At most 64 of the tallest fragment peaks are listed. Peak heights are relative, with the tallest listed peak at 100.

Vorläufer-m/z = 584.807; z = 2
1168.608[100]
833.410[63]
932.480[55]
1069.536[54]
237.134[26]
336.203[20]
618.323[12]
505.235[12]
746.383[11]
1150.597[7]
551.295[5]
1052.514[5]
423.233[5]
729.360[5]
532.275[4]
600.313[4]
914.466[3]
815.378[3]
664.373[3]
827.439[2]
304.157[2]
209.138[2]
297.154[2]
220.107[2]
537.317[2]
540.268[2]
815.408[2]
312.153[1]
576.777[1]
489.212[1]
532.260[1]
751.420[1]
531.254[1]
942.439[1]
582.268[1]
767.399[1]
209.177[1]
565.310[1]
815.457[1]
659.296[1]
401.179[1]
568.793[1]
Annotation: 304.16 y2+ | 505.24 y4+ | 618.32 y5+ | 746.38 y6+ | 833.41 y7+ | 932.48 y8+ | 1069.54 y9+ | 237.13 b2+ | 336.20 b3+ | 423.23 b4+ | 551.30 b5+ | 664.37 b6+ | 751.42 b7+ | 401.18 y3-NH3+ | 600.31 y5-H2O+ | 729.36 y6-NH3+ | 815.41 y7-H2O+ | 914.47 y8-H2O+ | 1052.51 y9-NH3+ | 209.14 a2+ | 1168.61 parent+
Top hit: VHVSQISNER - 0.99
Molecular formula: C48H81N17O17; Explained intensity: 91%; Bond coverage: 8 of 9; From protein: Polyribonucleotide nucleotidyltransferase (pnp, B8GWZ0); Protein positions: 651-660

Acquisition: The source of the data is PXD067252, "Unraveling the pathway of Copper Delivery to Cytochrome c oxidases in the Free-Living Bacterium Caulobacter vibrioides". Source organism: Caulobacter vibrioides NA1000. Proteins were cut into peptides with trypsin. MS used: timsTOF Pro.